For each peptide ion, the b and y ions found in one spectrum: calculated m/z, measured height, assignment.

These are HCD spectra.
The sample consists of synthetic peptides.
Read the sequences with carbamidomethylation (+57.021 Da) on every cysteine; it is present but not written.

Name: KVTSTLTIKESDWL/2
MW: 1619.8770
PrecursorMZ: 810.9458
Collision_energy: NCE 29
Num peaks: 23
132.102 100 y1
228.171 480 b2
318.181 420 y2
329.218 240 b3
416.250 140 b4
517.298 120 b5
594.845 220 b11^2
630.382 360 b6
652.359 699 b12^2
745.398 460 b13^2
777.378 839 y6
844.514 559 b8
890.462 340 y7
972.609 140 b9
991.509 500 y8
1101.651 200 b10
1104.594 280 y9
1188.683 160 b11
1205.641 240 y10
1292.673 380 y11
1303.710 480 b12
1393.721 999 y12
1492.789 340 y13

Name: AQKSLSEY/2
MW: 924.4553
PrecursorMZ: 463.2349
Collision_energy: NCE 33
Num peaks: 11
182.081 999 y1
200.103 170 b2
311.124 20 y2
328.198 30 b3
398.156 30 y3
415.230 80 b4
528.314 80 b5
615.346 90 b6
726.367 300 y6
744.389 70 b7
854.425 10 y7

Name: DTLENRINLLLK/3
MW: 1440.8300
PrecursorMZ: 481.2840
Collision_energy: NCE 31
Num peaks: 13
147.113 210 y1
187.144 60 y3^2
217.082 210 b2
260.197 170 y2
373.281 50 y3
435.300 20 y7^2
486.365 30 y4
492.322 280 y8^2
556.843 729 y9^2
600.408 40 y5
613.385 999 y10^2
663.909 50 y11^2
713.492 20 y6